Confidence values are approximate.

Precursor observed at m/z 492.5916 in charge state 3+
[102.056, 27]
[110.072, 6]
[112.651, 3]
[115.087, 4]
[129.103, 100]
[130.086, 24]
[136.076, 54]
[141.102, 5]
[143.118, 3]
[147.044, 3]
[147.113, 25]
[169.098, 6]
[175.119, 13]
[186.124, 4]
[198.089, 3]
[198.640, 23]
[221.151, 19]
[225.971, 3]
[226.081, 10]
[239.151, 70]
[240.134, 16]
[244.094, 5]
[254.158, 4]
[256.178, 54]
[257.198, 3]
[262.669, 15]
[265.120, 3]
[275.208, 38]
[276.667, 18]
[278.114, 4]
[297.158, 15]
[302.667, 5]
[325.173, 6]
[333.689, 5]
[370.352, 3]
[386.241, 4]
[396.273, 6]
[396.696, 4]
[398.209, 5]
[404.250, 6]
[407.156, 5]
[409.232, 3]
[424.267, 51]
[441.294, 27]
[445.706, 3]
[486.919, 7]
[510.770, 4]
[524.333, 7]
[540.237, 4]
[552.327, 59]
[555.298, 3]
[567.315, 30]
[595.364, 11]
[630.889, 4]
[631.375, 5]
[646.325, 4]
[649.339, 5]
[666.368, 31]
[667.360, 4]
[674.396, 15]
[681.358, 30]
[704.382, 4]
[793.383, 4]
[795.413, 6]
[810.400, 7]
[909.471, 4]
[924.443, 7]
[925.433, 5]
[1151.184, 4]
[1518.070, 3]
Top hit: VRPAQNENYEKK [99%]
Formula: C63H102N20O21 | Calculated mass: 1474.7528 Da | Explained intensity: 75% | Cleavages seen: 9 of 11 | Protein: FERM domain-containing protein (TRIADDRAFT_64069, B3S275) | Location: 213-224 | Residues the ladder does not order: V1-R2, P3-A4
Labelled peaks:
imm E	102.056
y1-H2O	129.103
y1-NH3	130.086
imm Y	136.076
int. PA-CO	141.102
y1	147.113
int. PA	169.098
int. NE-H2O	226.081
b2-NH3	239.151
int. NE	244.094
b2	256.178
y2-H2O	257.198
y2	275.208
b5^2	276.667
int. NY	278.114
int. PAQ	297.158
b6-NH3^2	325.173
b6^2	333.689
y3-H2O	386.241
a4	396.273
y6-H2O^2	396.696
b7^2	398.209
y3	404.250
int. ENY	407.156
b4	424.267
parent-NH3^3	486.919
a5	524.333
b5	552.327
y4	567.315
b6-NH3	649.339
b6	666.368
y5	681.358
b7	795.413
y6	810.400
y7	924.443

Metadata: The biological source of the sample is Trichoplax sp. H2. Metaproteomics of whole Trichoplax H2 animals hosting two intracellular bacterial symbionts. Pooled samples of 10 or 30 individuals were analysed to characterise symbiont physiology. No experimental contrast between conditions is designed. Experimental condition: material: whole animals. Digestion of the proteins employed trypsin. The peptide ions were fragmented by HCD; the mass spectrometer was Q Exactive.